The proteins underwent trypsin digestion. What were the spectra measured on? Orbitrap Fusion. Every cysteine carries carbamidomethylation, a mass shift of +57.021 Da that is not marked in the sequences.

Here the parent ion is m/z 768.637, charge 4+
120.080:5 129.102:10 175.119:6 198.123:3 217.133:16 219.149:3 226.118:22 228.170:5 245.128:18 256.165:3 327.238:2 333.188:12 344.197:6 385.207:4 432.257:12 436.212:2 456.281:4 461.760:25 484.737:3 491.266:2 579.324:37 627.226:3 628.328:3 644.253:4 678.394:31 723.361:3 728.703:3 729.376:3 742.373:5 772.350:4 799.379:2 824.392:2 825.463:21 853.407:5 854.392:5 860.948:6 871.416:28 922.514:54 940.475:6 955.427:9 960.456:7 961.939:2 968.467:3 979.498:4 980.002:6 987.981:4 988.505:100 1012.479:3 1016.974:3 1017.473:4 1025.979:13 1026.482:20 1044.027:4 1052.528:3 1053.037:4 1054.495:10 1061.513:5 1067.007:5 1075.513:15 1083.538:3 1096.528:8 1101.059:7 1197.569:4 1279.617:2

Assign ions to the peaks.
175.12: y1
333.19: y3
432.26: y4
579.32: y5
678.39: y6
825.46: y7
922.51: y8
461.76: y8²⁺
860.95: y15²⁺
988.51: y18²⁺
1052.53: y19²⁺
1101.06: y20²⁺
228.17: b2
327.24: b3
456.28: b4
628.33: b6
742.37: b7
871.42: b8
436.21: b8²⁺
968.47: b9
484.74: b9²⁺
1096.53: b10
960.46: b18²⁺
1025.98: b19²⁺
1075.51: b20²⁺
1197.57: b22²⁺
979.50: y18-H2O²⁺
1044.03: y19-NH3²⁺
853.41: b8-H2O
854.39: b8-NH3
1016.97: b19-H2O²⁺
1017.47: b19-NH3²⁺
1067.01: b20-NH3²⁺
940.48: a9
198.12: int. PQ-CO
217.13: int. PF-CO
226.12: int. PQ
245.13: int. PF
344.20: int. VPF
491.27: int. PFVF
120.08: immonium F
980.00: y18-H2O²⁺+i
1026.48: b19²⁺+i
1053.04: y19²⁺+i

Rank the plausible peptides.
- VKVEGDNEPQPSAPREEGMVPFVFVGTR: 99%

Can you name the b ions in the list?
b2, b3, b4, b6, b7, b8, b9, b10, b18, b19, b20 and b22.